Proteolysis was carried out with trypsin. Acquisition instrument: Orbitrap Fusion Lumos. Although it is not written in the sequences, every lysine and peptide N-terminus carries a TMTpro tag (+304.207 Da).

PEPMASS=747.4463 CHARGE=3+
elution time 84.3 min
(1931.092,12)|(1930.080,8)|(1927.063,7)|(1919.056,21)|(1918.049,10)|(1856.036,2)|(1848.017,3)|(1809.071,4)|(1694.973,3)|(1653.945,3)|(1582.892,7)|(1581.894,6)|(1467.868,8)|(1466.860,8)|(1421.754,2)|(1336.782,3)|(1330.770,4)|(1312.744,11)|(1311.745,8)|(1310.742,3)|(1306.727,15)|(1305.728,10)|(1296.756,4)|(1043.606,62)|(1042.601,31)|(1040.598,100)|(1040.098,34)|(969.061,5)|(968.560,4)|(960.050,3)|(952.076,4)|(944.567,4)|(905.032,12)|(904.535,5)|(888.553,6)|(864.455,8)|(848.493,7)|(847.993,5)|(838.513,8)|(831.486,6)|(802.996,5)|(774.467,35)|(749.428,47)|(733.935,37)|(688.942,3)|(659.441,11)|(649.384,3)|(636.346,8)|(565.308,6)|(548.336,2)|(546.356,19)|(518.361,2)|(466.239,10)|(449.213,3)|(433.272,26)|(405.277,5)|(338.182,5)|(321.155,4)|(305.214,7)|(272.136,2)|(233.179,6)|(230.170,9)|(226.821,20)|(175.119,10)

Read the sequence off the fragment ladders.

Precursor m/z = 747.4463, charge = 3+, neutral mass = 2239.317 Da.

Reading from the C-terminal end, the y series starts at water plus a proton (19.018):
y1 175.119: +156.101 = R
y2 338.182: +163.063 = Y
y3 466.239: +128.057 = Q
y4 565.308: +99.069 = V
y5 636.346: +71.038 = A
y6 749.428: +113.082 = L/I
y7 864.455: +115.027 = D
y8 1296.756: +432.301 = K(+304.21)
y10 1466.860: +170.104 = a gap (could be A + V, or G + L/I, in either order)
y11 1581.894: +115.034 = D
y12 1694.973: +113.079 = L/I
The whole peptide (MH+) lies 545.35 above the last y ion, matching a gap (could be L/I + Q, after taking off the terminal +304.21, in either order)

b ions, from the N-terminus, starting at a proton (1.007):
b1 433.272: +432.265 = Q with the terminal +304.21
b2 546.356: +113.084 = L/I
b3 659.441: +113.085 = L/I
b4 774.467: +115.026 = D
b5 831.486: +57.019 = G
b6 944.567: +113.081 = L/I

Matched peptide: QLIDGIKDLAVQYR. Calculated mass: 2239.319 Da. These steps cannot tell L from I.

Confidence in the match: 99%
Fragment matches:
y6	749.43
y10^2	733.94
b4	774.47
b1	433.27
b2	546.36
b3	659.44
y1	175.12
y3	466.24
y10 M+1	1467.87
b10^2	838.51
y10	1466.86
y5	636.35
y7	864.46
cleaved tag	305.21
y11 M+1	1582.89
y12^2 M+1	848.49
y4	565.31
b5	831.49
y11	1581.89
b9^2	803.00
a1	405.28
y2	338.18
y13^2	904.54
y12^2	847.99
b6	944.57
y2-NH3	321.16
y8	1296.76
b12^2	952.08
b7^2	688.94
y3-NH3	449.21
y12	1694.97
a2	518.36